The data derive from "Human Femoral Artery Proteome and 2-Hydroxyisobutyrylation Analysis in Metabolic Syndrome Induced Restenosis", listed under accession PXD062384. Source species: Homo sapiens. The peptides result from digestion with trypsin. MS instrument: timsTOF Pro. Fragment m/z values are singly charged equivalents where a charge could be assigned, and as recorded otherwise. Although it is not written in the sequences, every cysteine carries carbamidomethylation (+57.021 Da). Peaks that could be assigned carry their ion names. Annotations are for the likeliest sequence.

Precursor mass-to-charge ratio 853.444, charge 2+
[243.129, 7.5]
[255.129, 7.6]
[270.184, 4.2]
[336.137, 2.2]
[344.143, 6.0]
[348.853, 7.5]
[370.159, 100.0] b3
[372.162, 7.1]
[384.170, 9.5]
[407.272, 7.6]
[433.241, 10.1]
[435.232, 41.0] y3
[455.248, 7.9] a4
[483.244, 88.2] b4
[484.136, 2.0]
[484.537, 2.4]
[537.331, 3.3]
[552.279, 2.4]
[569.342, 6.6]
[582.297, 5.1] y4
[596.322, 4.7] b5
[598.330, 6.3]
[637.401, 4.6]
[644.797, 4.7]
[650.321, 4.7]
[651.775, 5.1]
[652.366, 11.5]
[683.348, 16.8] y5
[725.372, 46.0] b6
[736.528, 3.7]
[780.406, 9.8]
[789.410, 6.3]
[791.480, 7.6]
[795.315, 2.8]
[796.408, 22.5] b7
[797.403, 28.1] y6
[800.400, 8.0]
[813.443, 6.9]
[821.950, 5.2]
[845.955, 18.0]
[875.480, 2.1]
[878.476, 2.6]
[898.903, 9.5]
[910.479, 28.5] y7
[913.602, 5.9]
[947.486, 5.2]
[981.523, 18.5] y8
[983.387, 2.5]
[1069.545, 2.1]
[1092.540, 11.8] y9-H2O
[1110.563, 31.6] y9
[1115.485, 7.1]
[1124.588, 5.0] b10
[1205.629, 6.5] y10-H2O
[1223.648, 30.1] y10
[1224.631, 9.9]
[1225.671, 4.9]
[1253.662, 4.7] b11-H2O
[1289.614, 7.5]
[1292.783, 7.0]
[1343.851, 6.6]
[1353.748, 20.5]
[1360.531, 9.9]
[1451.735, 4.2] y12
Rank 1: [Delta:H(2)C(2)]-VEDIIEAINTFPYR [0.90]
Intensity explained: 63%; Bonds covered: 10 of 13; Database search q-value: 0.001; Protein's organism: Homo sapiens; Neutral mass: 1704.873 Da; Order taken from the database: V1-E2, P12-R14